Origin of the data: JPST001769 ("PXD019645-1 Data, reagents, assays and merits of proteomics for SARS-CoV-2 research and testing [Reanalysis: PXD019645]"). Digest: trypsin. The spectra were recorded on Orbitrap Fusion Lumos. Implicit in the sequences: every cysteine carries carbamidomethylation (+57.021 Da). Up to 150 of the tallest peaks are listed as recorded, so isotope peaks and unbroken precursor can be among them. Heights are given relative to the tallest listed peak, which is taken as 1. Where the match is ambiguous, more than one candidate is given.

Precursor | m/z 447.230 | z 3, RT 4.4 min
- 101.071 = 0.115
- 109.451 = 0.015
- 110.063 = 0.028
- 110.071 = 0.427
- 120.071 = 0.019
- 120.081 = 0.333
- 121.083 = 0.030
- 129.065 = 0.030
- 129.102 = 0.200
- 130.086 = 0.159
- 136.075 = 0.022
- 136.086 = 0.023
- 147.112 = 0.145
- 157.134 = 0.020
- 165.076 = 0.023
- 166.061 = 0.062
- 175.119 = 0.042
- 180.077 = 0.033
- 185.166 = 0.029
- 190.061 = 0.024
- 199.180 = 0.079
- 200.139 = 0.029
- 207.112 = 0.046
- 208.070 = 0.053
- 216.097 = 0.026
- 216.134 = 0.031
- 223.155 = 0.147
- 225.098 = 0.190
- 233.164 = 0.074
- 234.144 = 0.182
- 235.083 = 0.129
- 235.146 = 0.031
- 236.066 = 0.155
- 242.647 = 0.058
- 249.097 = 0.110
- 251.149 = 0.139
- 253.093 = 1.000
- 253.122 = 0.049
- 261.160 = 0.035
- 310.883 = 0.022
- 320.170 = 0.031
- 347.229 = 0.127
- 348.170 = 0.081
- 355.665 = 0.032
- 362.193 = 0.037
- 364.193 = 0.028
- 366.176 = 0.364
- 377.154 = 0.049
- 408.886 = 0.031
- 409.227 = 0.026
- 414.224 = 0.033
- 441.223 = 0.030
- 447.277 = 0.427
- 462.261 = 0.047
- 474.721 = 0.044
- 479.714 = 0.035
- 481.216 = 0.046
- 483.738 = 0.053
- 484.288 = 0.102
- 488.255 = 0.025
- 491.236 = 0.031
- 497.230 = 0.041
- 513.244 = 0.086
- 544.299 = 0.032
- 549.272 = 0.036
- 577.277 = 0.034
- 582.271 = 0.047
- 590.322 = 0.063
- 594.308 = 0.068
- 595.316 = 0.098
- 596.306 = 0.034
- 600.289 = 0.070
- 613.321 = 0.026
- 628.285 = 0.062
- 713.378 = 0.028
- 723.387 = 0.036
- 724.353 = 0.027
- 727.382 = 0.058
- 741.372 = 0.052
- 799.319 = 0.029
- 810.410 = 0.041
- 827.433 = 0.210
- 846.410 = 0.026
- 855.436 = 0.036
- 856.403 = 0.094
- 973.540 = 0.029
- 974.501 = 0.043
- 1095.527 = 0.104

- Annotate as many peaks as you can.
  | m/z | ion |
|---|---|
| 101.071 | Imm-Q |
| 110.071 | Imm-H |
| 120.081 | Imm-F |
| 121.083 | Imm-F isotope |
| 129.102 | y1-H2O |
| 130.086 | y1-NH3 |
| 147.112 | y1 |
| 216.097 | int SQ |
| 216.134 | y2-H2O |
| 223.155 | int HI-CO |
| 225.098 | a2 |
| 233.164 | int IF-CO |
| 234.144 | y2 |
| 235.083 | b2-H2O |
| 235.146 | y2 isotope |
| 242.647 | y4^2 |
| 251.149 | int HI |
| 253.093 | b2 |
| 261.160 | int IF |
| 347.229 | y3 |
| 348.170 | b3-H2O |
| 355.665 | b6-H2O^2 |
| 362.193 | y6-NH3^2 |
| 366.176 | b3 |
| 408.886 | y10^3 |
| 414.224 | y7^2 |
| 441.223 | precursor-H2O^3 |
| 481.216 | int SQQH |
| 484.288 | y4 |
| 497.230 | b8^2 |
| 513.244 | b4 |
| 544.299 | y9^2 |
| 582.271 | b5-H2O |
| 595.316 | y5-NH3 |
| 723.387 | y6-NH3 |
| 810.410 | y7-NH3 |
| 827.433 | y7 |
| 856.403 | b7 |
| 974.501 | y8 |

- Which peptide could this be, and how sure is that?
  DHIFSQQHISK
Confidence: 99%
Could also be: none